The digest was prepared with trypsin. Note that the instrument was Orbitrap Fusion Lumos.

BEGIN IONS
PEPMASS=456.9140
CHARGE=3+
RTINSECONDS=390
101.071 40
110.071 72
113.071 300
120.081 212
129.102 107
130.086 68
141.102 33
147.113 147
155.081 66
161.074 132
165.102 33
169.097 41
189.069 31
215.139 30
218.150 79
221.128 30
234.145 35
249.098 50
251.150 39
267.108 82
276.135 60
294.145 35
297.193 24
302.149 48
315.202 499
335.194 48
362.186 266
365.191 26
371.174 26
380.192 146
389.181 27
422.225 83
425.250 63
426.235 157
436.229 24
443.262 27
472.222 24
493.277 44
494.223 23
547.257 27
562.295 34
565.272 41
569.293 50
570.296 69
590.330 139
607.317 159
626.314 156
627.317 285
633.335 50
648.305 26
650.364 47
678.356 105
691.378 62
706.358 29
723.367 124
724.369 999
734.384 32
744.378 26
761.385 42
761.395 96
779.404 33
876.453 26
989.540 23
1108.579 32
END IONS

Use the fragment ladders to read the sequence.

Precursor record: m/z 456.9140 | charge 3+ | neutral mass 1367.720 Da.

y ions, from the C-terminus, starting at water plus a proton (19.018):
y1 147.113: +128.095 = K
y2 218.150: +71.037 = A
y3 315.202: +97.052 = P
y4 443.262: +128.060 = Q
y5 590.330: +147.068 = F
y6 691.378: +101.048 = T
y8 876.453: +185.075 = maybe A + N, or G + Q; order not shown
y9 989.540: +113.087 = L/I
Gap from the last y ion to MH+: 379.19 = a stretch of undetermined residues

b ladder, starting at 1.007 for a proton, read from the N-terminus:
b 380.192: +379.185 = a stretch of undetermined residues
b 493.277: +113.085 = L/I
b 607.317: +114.040 = N
b 678.356: +71.039 = A
b 779.404: +101.048 = T

That gives [gap 379.185]LNATFQPAK; these steps do not settle the rest. L stands for leucine or isoleucine, which have the same mass.

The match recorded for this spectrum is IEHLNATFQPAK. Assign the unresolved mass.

IEH weighs 379.186, for the gap of 379.185.
Whole peptide: calculated 1367.720 Da, measured 1367.720.

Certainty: very high, 99%
Matched peaks: 315.20 -> y3, 362.19 -> b3-H2O, 120.08 -> imm. F, 607.32 -> b5, 426.24 -> y4-NH3, 147.11 -> y1, 380.19 -> b3, 590.33 -> y5, 129.10 -> y1-H2O, 678.36 -> b6, 761.40 -> b7-H2O, 267.11 -> EH internal, 218.15 -> y2, 110.07 -> imm. H, 130.09 -> y1-NH3, 425.25 -> y4-H2O, 691.38 -> y6, 276.14 -> FQ internal, 249.10 -> EH-H2O internal, 650.36 -> a6, 493.28 -> b4, 169.10 -> PA internal, 101.07 -> imm. Q, 251.15 -> HL internal, 141.10 -> PA-CO internal, 779.40 -> b7, 1108.58 -> y10-H2O, 215.14 -> a2, 443.26 -> y4, 876.45 -> y8, 365.19 -> HLN internal, 436.23 -> HLNA internal, 297.19 -> y3-H2O, 989.54 -> y9